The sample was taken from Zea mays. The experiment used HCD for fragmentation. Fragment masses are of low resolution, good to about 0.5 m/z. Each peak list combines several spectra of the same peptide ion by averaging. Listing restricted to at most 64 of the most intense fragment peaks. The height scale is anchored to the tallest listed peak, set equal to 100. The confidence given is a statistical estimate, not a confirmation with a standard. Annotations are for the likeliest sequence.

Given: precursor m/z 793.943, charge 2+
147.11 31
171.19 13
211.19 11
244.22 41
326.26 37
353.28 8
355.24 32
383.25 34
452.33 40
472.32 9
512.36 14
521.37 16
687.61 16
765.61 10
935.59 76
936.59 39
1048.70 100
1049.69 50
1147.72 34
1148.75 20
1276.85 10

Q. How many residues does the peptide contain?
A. Peptide length = 16 residues.

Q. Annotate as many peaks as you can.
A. y1 147.11; y4 452.33; y9 935.59; y10 1048.70; y11 1147.72; y12 1276.85; y13^2+ 687.61; y15^2+ 765.61; b6-H2O 521.37; y9 iso1 936.59; y10 iso1 1049.69; y11 iso1 1148.75

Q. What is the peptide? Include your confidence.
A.
* GVGPEVIEGALIAYAK | near certain

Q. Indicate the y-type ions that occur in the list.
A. y1, y4, y9, y10, y11, y12, y13 and y15.